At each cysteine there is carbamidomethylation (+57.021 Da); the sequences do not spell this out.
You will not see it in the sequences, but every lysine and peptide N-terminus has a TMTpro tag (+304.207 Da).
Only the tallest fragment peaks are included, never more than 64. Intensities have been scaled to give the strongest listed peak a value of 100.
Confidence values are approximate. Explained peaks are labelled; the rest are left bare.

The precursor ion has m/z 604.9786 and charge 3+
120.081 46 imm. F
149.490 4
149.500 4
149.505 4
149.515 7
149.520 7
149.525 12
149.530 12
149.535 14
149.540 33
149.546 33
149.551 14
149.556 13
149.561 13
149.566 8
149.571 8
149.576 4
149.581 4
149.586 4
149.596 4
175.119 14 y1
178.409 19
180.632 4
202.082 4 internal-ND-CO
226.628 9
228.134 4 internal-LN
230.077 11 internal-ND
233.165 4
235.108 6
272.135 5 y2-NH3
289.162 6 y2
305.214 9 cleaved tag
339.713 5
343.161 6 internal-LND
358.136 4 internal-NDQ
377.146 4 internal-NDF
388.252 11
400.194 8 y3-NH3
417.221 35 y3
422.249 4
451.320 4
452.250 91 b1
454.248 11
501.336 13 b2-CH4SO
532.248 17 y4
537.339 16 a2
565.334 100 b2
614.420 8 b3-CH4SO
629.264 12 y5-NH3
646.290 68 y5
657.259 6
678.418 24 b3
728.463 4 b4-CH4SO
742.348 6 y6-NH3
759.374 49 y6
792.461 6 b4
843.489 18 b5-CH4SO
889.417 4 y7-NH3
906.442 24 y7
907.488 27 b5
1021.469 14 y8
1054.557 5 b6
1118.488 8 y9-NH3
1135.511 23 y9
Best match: M[+15.9949]LLNDFLNDQNR (99%)
Elemental formula: C71[13C]7H126N20[15N]2O25S
Precursor error: -1.2 ppm
Explained intensity: 71%
Protein match: Hydroxymethylglutaryl-CoA synthase, cytoplasmic (HMGCS1, Q01581)
Stretches of unproven order: none

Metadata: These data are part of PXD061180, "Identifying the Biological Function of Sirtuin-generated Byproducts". Organism of origin: Homo sapiens. Recorded for this sample: strain: HCT116; material: cell lysate; extract: soluble fraction after 48-58 °C heat gradient; multiplexed treatments: water control, O-acetyl-ADP-ribose, ADP-ribose, nicotinamide, NAD, AMP (1 mM each). Proteins were proteolysed with trypsin. The spectra come from Orbitrap Fusion Lumos, and fragmentation was by HCD.